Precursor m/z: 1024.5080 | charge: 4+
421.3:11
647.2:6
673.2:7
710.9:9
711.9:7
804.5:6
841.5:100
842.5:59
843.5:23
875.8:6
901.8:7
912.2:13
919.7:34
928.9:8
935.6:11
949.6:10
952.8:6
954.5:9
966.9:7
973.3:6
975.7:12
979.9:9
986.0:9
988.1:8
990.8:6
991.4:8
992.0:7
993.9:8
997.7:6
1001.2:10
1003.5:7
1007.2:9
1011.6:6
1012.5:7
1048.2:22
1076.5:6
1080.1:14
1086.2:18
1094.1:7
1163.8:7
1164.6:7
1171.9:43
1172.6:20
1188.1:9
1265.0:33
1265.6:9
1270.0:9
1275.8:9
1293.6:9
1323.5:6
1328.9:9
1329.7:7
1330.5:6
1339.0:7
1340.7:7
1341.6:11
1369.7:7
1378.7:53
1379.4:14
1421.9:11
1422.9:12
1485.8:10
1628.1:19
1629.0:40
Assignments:
673.2 → y6
841.5 → y8
421.3 → y8²⁺
954.5 → y9
1011.6 → y10
1340.7 → y13
949.6 → b6
1164.6 → b8
710.9 → b10²⁺
912.2 → b13²⁺
1171.9 → b15²⁺
1265.0 → b17²⁺
1328.9 → b18²⁺
1421.9 → b20²⁺
1485.8 → b21²⁺
1628.1 → b24²⁺
842.5 → y8 isotope
Peptide: (tmtpro)-VSEEAESQQQWDTSK(tmtpro)GEQVSQNGLPAEQGSPR
Estimated confidence: very likely, 90%
Mods: a TMTpro tag on the N-terminus and a TMTpro tag on K15
Chemical formula: C159[13C]14H274N46[15N]4O64
Calculated monoisotopic mass: 4094.0074 Da
Precursor error: -1.1 ppm
Backbone bonds with an ion: 14 of 31
Protein match: Spectrin beta chain, non-erythrocytic 1 (SPTBN1, Q01082)
Location: 2109-2140
Species: Homo sapiens
Residues whose order the peaks leave open: V1-E6, S7-Q8, W11-T13, S14-K15, G16-E17, P25-A26, E27-R32

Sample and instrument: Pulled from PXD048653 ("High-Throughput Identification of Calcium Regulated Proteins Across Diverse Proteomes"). The analysed material came from Homo sapiens. Proteome integral solubility alteration (PISA) thermal stability assays were used to find proteins whose thermostability changes with calcium, across human cell lysate, yeast lysate and mouse mitochondria. In these runs, HEK293T lysates treated with EGTA, calcium, magnesium or calcium plus magnesium were heated over a 42-62 °C gradient, and the soluble fractions were TMTpro-multiplexed and fractionated. Sample details: strain: HEK293T; material: cell lysate, soluble fraction after heating; treatment: thermal gradient 42-62 °C (PISA); fraction: 3. enzyme=trypsin. Spectra from Orbitrap Eclipse, fragmentation method CID. Low-resolution MS/MS; allow 0.5 m/z on fragment masses.